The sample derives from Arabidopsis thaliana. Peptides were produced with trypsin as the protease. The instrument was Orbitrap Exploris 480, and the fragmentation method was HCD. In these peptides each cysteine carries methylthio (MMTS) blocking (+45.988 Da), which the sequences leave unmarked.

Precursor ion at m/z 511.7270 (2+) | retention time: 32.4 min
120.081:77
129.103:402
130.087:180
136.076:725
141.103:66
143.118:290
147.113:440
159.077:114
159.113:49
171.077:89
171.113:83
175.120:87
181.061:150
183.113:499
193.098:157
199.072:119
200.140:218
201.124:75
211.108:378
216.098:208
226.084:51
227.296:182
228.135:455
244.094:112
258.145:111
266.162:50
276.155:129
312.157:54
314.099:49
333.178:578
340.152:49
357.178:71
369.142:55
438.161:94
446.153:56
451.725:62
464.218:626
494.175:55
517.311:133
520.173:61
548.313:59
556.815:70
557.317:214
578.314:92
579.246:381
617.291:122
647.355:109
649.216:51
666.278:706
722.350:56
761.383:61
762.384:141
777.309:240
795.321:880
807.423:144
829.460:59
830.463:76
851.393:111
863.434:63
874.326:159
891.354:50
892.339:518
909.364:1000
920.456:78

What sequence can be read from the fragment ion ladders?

The precursor at m/z 511.7270, charge 2+, has a neutral mass of 1021.439 Da.

Here is the y series, read from the C-terminus and starting from water plus a proton (19.018):
y1 147.113: +128.095 = K
y2 276.155: +129.042 = E
y3 333.178: +57.023 = G
y4 464.218: +131.040 = M
y5 579.246: +115.028 = D
y6 666.278: +87.032 = S
y7 795.321: +129.043 = E
y8 909.364: +114.043 = N
What remains between the final y ion and the whole peptide (MH+)? 113.08 = L/I

For the b series, read from the N-terminus and start from a proton (1.007):
b2 228.135: +227.128 = a gap that could be A + R, or L/I + N, or Q + V
b3 357.178: +129.043 = E

The peptide comes out as LNESDMGEK, calculated mass 1021.439 Da. The steps do not tell L from I, so the letters chosen there are not shown by the ladders.

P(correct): 99%
Matched peaks: y1 = 147.113, y2 = 276.155, y3 = 333.178, y4 = 464.218, y5 = 579.246, y6 = 666.278, y7 = 795.321, y8 = 909.364, b2 = 228.135, b3 = 357.178, y1-H2O = 129.103, y1-NH3 = 130.087, y2-H2O = 258.145, y7-H2O = 777.309, y8-H2O = 891.354, y8-NH3 = 892.339, b2-NH3 = 211.108, b3-NH3 = 340.152, a2 = 200.140, int. NE-CO = 216.098, int. NE-H2O = 226.084, int. NE = 244.094, int. NESD = 446.153